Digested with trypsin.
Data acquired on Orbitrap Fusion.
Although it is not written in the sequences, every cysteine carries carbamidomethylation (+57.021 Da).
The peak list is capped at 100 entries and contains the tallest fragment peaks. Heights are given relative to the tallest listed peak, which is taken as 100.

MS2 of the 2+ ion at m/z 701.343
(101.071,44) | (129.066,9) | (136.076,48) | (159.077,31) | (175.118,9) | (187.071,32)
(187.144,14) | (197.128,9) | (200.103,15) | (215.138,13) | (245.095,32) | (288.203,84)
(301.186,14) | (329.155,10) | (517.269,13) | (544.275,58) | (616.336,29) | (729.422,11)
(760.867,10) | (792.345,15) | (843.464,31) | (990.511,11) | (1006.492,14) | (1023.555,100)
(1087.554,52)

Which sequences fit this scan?
DAQPM[+15.9949]NIVNDLR [firm]

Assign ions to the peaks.
1023.56 y9-CH4SO+; 288.20 y2+; 544.28 y9++; 1087.55 y9+; 101.07 immonium Q; 245.10 internal PM[+15.9949]; 187.07 b2+; 843.46 y7+; 159.08 a2+; 616.34 y5+; 200.10 internal AQ; 517.27 y4+; 729.42 y6+; 990.51 y8+; 175.12 y1+

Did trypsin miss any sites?
There are none.

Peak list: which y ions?
y1, y2, y4, y5, y6, y7, y8 and y9.

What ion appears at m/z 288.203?
m/z 288.203 is labelled y2+, which refers to the last 2 residues (LR), charge 1+.